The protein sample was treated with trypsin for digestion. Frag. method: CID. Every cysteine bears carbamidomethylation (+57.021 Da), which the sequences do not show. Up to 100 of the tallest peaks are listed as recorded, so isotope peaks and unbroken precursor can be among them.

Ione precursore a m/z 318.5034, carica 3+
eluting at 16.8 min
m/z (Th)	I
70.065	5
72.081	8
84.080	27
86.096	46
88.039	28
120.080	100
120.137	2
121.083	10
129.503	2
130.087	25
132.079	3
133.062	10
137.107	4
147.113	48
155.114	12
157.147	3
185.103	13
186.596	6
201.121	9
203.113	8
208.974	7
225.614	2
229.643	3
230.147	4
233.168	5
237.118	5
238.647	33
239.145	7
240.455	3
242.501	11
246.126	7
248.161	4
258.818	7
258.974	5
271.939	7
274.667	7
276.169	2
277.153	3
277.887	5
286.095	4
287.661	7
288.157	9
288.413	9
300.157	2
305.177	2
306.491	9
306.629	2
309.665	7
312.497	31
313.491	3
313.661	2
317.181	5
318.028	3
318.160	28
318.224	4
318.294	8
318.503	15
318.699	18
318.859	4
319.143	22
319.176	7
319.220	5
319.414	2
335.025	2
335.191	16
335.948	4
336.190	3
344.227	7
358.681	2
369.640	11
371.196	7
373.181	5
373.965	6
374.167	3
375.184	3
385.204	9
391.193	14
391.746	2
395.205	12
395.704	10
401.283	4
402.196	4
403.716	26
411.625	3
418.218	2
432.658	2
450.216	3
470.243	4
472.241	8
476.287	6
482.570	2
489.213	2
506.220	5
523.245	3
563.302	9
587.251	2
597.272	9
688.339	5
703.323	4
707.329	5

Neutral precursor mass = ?
M = (m/z − 1.00728) × 3 = 952.488 Da.

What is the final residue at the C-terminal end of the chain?
That is lysine (K).

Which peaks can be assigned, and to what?
147.113 [y1], 248.161 [y2], 335.191 [y3], 450.216 [y4], 225.614 [y4++], 563.302 [y5], 403.716 [y7++], 276.169 [b2], 391.193 [b3], 130.087 [y1-NH3], 230.147 [y2-H2O], 317.181 [y3-H2O], 395.205 [y7-NH3++], 373.181 [b3-H2O], 374.167 [b3-NH3], 688.339 [b6-H2O], 312.497 [p-H2O+++], 318.503 [p+++], 472.241 [int KDLD], 84.080 [Imm-K-NH3], 86.096 [Imm-L/I], 88.039 [Imm-D], 120.080 [Imm-F], 121.083 [Imm-F isotope], 395.704 [y7-NH3++ isotope]

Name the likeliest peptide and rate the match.
1. FKDLDSTK | 99%

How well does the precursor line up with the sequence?
theoretical_mz=318.5028; error=+1.9 ppm.

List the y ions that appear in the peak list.
y1, y2, y3, y4, y5 and y7.

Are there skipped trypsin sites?
Yes, 1; the enzyme did not cut after K2.